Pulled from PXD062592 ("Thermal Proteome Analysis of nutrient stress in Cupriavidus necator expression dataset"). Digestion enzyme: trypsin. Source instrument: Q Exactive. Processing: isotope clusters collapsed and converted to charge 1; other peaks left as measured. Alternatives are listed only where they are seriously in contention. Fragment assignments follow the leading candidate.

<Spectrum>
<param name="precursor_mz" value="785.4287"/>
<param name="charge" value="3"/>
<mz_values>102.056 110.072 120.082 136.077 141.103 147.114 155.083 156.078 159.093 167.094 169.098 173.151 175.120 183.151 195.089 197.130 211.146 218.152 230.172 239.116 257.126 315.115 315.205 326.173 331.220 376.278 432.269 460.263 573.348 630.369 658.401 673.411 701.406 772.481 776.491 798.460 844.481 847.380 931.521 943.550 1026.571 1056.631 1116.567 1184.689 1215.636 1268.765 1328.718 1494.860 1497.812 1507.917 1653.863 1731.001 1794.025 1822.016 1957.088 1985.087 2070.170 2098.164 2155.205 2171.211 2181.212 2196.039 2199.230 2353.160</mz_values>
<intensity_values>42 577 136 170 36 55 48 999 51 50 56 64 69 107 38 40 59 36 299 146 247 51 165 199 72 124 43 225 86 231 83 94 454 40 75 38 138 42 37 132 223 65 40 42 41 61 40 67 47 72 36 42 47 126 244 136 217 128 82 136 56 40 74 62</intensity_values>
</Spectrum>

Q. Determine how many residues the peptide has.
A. It has 19 residues.

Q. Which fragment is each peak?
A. y1 = 156.078, imm(H) = 110.072, b5 = 701.406, intact tag = 230.172, y2 = 257.126, a16 = 1957.088, b4 = 630.369, b2 = 460.263, b8 = 1026.571, a17 = 2070.170, internal-PID = 326.173, imm(Y) = 136.077, y2-H2O = 239.116, a18 = 2171.211, b16 = 1985.087, b17 = 2098.164, b15 = 1822.016, internal-PI-CO = 183.151, a5 = 673.411, b3 = 573.348, b18 = 2199.230, b1 = 331.220, b12 = 1507.917, internal-PI = 211.146, internal-AP = 169.098, b18-H2O = 2181.212, internal-PGC[Carbamidomethyl] = 315.115, internal-PG = 155.083, a15 = 1794.025, a2 = 432.269, imm(E) = 102.056, y7 = 847.380, y10 = 1215.636, y11 = 1328.718, y9 = 1116.567, b6 = 798.460, internal-AP-CO = 141.103

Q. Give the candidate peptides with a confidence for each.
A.
1. [TMT6plex]-TEIGAPIDIVLRPGC[Carbamidomethyl]YLTH (99%)

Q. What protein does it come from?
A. Amino acid aldolase or racemase (H16_B1211, Q0K1X3), residues 263 to 281.